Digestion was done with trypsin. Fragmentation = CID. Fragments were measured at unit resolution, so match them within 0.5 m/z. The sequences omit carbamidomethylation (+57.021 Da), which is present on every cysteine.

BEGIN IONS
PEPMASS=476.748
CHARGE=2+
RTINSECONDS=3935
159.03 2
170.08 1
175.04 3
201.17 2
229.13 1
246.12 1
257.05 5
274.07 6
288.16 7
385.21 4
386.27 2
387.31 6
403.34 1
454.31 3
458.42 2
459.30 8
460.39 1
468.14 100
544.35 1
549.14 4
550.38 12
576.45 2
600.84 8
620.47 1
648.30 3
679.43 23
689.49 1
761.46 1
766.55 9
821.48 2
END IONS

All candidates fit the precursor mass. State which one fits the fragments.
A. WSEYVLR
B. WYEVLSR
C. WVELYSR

Result: A, WSEYVLR. Matches (b and y ions) = 8 for A, 2 for B and 2 for C.

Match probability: 99%
Peaks accounted for: 175.04 y1 | 274.07 b2 | 288.16 y2 | 385.21 b3-H2O | 387.31 y3 | 468.14 p-H2O^2+ | 550.38 y4 | 648.30 b5-NH3 | 679.43 y5 | 766.55 y6